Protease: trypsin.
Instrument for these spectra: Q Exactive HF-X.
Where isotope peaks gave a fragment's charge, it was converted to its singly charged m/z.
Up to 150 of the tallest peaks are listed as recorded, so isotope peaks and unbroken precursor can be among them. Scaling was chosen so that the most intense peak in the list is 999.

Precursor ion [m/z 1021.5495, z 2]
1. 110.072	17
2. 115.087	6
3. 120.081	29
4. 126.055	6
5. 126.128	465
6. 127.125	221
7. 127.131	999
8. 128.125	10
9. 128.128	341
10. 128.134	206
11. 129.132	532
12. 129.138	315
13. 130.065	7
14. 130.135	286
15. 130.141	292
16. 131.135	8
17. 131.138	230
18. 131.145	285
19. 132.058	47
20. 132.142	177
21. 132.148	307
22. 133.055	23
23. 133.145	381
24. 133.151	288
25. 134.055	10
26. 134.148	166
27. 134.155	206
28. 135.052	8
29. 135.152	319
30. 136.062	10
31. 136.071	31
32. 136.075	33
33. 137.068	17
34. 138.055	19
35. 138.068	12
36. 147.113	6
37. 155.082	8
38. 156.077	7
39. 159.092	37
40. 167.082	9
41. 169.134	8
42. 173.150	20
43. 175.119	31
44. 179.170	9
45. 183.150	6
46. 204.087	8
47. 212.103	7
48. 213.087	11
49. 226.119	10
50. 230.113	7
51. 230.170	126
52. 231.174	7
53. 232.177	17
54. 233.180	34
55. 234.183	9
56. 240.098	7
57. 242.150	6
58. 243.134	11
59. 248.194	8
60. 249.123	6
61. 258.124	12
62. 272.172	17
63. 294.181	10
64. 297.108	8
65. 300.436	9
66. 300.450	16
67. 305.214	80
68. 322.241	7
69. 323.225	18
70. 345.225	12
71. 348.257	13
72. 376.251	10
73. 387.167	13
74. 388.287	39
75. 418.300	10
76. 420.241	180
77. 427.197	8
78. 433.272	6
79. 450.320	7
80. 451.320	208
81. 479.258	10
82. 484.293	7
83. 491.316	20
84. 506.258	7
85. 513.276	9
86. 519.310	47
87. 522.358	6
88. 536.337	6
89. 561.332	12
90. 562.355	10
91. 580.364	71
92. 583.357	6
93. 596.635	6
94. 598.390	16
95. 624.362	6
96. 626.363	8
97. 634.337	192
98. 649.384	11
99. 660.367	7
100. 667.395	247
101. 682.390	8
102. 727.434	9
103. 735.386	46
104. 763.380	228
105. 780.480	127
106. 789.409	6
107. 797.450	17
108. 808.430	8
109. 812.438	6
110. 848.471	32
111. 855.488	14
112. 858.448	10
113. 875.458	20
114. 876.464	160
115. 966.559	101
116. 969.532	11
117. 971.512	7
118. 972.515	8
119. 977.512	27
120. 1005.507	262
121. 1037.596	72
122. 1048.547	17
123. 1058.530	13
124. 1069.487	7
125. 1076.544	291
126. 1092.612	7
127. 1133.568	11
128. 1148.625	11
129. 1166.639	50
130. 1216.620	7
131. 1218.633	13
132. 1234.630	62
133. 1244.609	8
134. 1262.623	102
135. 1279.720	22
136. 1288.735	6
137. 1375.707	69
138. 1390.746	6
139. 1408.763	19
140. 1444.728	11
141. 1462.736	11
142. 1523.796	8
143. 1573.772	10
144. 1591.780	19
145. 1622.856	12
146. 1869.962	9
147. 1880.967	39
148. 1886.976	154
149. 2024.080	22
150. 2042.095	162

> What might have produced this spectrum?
{"(tmtpro)-DVDEIEAWISEK(tmtpro)": "99%"}

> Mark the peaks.
126.13 → reporter ion
127.13 → reporter ion
127.13 → reporter ion
128.13 → reporter ion
128.13 → reporter ion
128.13 → reporter ion
129.13 → reporter ion
129.14 → reporter ion
130.14 → reporter ion
130.14 → reporter ion
131.14 → reporter ion
131.14 → reporter ion
131.15 → reporter ion
132.14 → reporter ion
132.15 → reporter ion
133.15 → reporter ion
133.15 → reporter ion
134.15 → reporter ion
134.16 → reporter ion
135.15 → reporter ion
159.09 → imm. W
243.13 → int EI
258.12 → int AW
305.21 → whole tag
387.17 → int EAW
420.24 → b1
451.32 → y1
491.32 → a2
519.31 → b2
562.36 → y2-H2O
580.36 → y2
634.34 → b3
649.38 → y3-H2O
667.40 → y3
735.39 → a4
763.38 → b4
780.48 → y4
848.47 → a5
858.45 → b5-H2O
876.46 → b5
966.56 → y5
977.51 → a6
1005.51 → b6
1037.60 → y6
1048.55 → a7
1058.53 → b7-H2O
1076.54 → b7
1148.63 → y7-H2O
1166.64 → y7
1234.63 → a8
1244.61 → b8-H2O
1262.62 → b8
1279.72 → y8
1375.71 → b9
1390.75 → y9-H2O
1408.76 → y9
1444.73 → b10-H2O
1462.74 → b10
1523.80 → y10
1573.77 → b11-H2O
1591.78 → b11
1622.86 → y11
2042.10 → prec

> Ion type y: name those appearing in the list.
y1, y2, y3, y4, y5, y6, y7, y8, y9, y10 and y11.

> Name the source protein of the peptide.
Spectrin alpha chain, non-erythrocytic 1 (SPTAN1, Q13813), residues 1559 to 1570.

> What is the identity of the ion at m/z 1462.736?
The signal at m/z 1462.736 is annotated b10: the first 10 residues (DVDEIEAWIS), charge 1+.

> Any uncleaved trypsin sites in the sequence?
Zero.